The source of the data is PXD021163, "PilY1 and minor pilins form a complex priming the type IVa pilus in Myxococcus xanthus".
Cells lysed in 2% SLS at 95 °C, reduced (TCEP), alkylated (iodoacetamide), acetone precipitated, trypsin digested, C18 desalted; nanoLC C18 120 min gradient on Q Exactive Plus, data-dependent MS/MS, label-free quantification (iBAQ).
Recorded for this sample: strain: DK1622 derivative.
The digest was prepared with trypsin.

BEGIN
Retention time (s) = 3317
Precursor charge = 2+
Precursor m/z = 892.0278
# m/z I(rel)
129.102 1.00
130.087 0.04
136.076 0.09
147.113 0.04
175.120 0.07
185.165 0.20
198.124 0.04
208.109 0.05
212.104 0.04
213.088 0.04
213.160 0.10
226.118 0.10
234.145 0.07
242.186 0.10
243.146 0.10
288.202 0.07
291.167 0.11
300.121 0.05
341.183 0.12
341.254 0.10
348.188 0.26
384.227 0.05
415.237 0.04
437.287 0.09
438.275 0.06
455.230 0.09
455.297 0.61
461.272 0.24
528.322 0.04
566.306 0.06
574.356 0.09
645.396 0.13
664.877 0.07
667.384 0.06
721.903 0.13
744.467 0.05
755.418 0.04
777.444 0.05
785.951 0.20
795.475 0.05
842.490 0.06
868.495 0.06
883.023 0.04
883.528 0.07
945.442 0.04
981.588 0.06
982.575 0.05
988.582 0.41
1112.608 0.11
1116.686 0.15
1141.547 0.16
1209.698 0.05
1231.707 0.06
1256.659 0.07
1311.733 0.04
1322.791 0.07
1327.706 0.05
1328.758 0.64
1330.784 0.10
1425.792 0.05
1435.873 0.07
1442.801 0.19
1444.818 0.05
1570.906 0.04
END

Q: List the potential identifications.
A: VLKNPDKPFVAILGGSK (prob. 99%)

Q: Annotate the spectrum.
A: 129.10 y1-H2O | 130.09 y1-NH3 | 147.11 y1 | 185.17 a2 | 212.10 int NP | 213.09 int PD | 213.16 b2 | 234.15 y2 | 242.19 int LK | 243.15 int KN | 291.17 y3 | 341.18 int PDK | 341.25 b3 | 348.19 y4 | 415.24 int PFVA | 437.29 b4-H2O | 438.28 b4-NH3 | 455.30 b4 | 461.27 y5 | 528.32 int PFVAI | 574.36 y6 | 645.40 y7 | 664.88 y13++ | 667.38 b6 | 721.90 y14++ | 744.47 y8 | 777.44 y15-NH3++ | 785.95 y15++ | 795.48 b7 | 842.49 y16++ | 883.02 parent-H2O++ | 883.53 parent-H2O++ isotope | 988.58 y10 | 1116.69 y11 | 1209.70 b11 | 1231.71 y12 | 1311.73 y13-NH3 | 1322.79 b12 | 1328.76 y13 | 1435.87 b13 | 1442.80 y14 | 1570.91 y15

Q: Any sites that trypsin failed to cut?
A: Count: 1. Location: after K3.

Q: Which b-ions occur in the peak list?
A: b2, b3, b4, b6, b7, b11, b12 and b13.